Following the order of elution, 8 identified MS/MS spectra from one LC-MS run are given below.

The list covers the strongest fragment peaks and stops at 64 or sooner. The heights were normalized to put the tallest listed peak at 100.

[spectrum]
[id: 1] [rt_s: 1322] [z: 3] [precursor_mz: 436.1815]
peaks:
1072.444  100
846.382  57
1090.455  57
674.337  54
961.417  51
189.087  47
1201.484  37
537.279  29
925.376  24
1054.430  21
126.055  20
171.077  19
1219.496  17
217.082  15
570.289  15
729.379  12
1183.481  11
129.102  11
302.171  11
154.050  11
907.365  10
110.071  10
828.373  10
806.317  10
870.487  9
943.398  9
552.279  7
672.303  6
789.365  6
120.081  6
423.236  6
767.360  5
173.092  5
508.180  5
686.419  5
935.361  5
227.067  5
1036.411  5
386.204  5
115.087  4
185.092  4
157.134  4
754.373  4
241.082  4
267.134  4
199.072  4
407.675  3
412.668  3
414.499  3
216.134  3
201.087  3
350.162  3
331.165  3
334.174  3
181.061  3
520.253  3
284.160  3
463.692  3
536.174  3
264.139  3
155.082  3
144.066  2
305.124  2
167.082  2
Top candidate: SEEDGDHNRTF [confident, 99%]
Peak assignments:
mz,ion
110.071,imm H
120.081,imm F
189.087,a2
199.072,b2-H2O
217.082,b2
267.134,y2
423.236,y3
520.253,y4-NH3
537.279,y4
674.337,y5
789.365,y6
828.373,y7-H2O
846.382,y7
943.398,y8-H2O
961.417,y8
1072.444,y9-H2O
1090.455,y9
1201.484,y10-H2O
1219.496,y10

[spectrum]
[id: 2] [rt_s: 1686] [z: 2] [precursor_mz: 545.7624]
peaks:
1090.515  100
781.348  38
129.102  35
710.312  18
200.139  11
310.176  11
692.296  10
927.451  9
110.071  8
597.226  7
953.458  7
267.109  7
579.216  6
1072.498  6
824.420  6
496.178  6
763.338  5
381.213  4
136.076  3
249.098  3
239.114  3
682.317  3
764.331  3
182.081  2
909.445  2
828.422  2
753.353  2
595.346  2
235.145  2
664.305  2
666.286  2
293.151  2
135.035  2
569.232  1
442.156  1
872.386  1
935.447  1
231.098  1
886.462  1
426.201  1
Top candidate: HENDTIAKY [confident, 99%]
Peak assignments:
mz,ion
110.071,imm H
136.076,imm Y
182.081,y1
200.139,internal-AK
239.114,a2
249.098,b2-H2O
267.109,b2
293.151,y2-NH3
310.176,y2
381.213,y3
496.178,b4
569.232,a5
579.216,b5-H2O
595.346,y5
597.226,b5
682.317,a6
692.296,b6-H2O
710.312,b6
753.353,a7
763.338,b7-H2O
781.348,b7
824.420,y7
909.445,b8
935.447,y8-H2O
953.458,y8
1090.515,parent

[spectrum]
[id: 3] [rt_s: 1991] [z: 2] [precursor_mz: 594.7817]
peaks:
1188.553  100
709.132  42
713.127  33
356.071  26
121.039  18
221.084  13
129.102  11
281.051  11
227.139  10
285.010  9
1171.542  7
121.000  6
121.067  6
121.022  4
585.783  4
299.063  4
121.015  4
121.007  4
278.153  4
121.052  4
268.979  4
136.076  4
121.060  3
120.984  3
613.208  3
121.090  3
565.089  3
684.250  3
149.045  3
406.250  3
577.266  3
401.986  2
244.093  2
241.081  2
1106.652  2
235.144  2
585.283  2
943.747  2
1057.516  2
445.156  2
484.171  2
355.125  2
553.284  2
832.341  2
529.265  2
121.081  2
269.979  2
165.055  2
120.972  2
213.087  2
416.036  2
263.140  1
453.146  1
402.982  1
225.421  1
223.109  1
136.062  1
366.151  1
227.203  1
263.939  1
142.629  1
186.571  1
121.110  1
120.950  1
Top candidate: [Gln->pyro-Glu]-QENEEAVKKM [fairly confident, 90%]
Peak assignments:
mz,ion
213.087,a2
241.081,b2
278.153,y2
355.125,b3
406.250,y3
484.171,b4
585.783,parent-H2O(2+)
613.208,b5
684.250,b6
1188.553,parent

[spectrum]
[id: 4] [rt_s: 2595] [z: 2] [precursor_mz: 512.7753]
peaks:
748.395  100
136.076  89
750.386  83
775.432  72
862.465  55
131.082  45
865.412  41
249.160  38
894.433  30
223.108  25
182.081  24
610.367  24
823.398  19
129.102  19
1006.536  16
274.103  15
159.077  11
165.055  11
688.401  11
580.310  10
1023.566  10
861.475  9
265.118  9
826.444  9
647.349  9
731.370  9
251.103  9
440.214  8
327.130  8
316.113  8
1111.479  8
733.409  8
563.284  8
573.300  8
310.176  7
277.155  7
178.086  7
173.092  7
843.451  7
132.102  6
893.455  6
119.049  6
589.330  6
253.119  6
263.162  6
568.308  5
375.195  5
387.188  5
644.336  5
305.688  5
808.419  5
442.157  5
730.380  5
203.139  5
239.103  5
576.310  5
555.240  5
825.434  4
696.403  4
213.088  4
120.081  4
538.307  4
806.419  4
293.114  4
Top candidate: YLTARNSSL [confident, 98%]
Peak assignments:
mz,ion
132.102,y1
136.076,imm Y
249.160,a2
277.155,b2
576.310,y5
647.349,y6
730.380,y7-H2O
731.370,y7-NH3
748.395,y7
806.419,b7
861.475,y8
893.455,b8

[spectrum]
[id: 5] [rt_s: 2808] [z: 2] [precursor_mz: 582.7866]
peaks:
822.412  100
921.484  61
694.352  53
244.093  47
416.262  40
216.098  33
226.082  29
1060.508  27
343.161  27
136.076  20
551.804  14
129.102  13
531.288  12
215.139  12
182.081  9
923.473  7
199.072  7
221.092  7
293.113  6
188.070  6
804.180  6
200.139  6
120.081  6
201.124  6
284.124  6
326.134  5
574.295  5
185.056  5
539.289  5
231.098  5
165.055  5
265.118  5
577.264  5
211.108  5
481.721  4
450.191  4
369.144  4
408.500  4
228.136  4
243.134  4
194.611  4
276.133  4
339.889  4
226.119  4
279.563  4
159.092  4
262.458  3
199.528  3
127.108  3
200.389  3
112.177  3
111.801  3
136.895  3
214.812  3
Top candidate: NEVQYDQRL [confident, 99%]
Peak assignments:
mz,ion
136.076,imm Y
200.139,internal-VQ-CO
216.098,a2
226.082,b2-H2O
228.136,internal-VQ
244.093,b2
326.134,b3-NH3
343.161,b3
416.262,y3
531.288,y4
694.352,y5
822.412,y6
921.484,y7

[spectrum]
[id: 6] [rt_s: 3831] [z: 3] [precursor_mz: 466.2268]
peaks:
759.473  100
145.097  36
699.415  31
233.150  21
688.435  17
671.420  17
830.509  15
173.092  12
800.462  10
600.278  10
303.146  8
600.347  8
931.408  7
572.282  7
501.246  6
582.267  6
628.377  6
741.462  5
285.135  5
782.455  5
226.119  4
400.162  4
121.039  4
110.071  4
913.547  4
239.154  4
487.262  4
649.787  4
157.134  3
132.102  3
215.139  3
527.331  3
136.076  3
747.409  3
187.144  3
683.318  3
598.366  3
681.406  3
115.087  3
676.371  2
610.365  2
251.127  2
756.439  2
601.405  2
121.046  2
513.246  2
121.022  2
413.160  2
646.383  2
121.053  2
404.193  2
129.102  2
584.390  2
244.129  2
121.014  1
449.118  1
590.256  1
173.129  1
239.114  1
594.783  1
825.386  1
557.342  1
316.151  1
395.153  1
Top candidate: FHDISPQAPTHF [fairly confident, 90%]
Peak assignments:
mz,ion
110.071,imm H
251.127,y4(2+)
285.135,b2
303.146,y2
400.162,b3
404.193,y3
501.246,y4
513.246,b4
572.282,y5
582.267,b5-H2O
600.278,b5
683.318,y6-NH3
825.386,b7
Likely also present: TAASRLVTL, 2+, precursor 466.28. Ions: y1 132.102, b2 173.092, y2 233.150, b3 244.129, b5 487.262, b6 600.347, y5 601.405, y6 688.435, b7 699.415, y7 759.473, b8 800.462, y8 830.509

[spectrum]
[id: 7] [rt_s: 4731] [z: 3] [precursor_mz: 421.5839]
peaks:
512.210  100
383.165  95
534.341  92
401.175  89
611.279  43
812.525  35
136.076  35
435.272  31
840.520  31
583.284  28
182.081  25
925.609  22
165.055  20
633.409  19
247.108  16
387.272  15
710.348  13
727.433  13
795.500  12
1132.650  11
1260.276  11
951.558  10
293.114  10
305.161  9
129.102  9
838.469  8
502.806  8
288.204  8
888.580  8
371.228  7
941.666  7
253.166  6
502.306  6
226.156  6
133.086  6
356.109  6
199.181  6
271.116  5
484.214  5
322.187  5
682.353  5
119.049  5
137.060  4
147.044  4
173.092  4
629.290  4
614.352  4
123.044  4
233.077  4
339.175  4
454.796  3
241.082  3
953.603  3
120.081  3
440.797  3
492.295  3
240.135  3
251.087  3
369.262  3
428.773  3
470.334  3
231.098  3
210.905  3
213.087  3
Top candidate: KEIKDILIQY [fairly confident, 90%]
Peak assignments:
mz,ion
136.076,imm Y
182.081,y1
240.135,b2-H2O
293.114,y2-NH3
371.228,b3
614.352,b5
727.433,b6
812.525,a7
840.520,b7
925.609,a8
953.603,b8

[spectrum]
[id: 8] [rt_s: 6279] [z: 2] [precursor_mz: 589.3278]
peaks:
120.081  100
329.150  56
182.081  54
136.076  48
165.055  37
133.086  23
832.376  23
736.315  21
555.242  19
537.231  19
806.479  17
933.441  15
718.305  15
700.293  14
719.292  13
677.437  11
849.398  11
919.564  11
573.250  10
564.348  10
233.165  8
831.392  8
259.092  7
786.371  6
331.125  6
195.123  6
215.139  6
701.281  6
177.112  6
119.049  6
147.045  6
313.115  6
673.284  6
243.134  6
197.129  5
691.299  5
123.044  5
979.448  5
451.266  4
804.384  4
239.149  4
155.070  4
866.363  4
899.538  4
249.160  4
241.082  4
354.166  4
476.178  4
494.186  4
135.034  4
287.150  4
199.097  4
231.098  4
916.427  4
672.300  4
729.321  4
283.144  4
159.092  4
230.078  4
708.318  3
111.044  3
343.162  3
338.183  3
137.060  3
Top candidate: EEIEILLRY [confident, 99%]
Peak assignments:
mz,ion
136.076,imm Y
182.081,y1
231.098,a2
241.082,b2-H2O
259.092,b2
338.183,y2
354.166,b3-H2O
451.266,y3
564.348,y4
677.437,y5
806.479,y6
919.564,y7

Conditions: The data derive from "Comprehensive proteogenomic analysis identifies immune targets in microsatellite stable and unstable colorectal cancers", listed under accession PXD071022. Sample origin: Homo sapiens. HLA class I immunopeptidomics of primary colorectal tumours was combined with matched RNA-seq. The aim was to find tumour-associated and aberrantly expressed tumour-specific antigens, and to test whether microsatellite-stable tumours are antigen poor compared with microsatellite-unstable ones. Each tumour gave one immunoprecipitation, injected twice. Conditions of this sample: material: primary tumor tissue (colon); clinical group: colorectal signet ring cell carcinoma; extract: HLA class I peptides (W6/32 immunoprecipitation). The analysis was done without digesting the sample with a protease. Measurements were performed with Orbitrap Ascend as the instrument.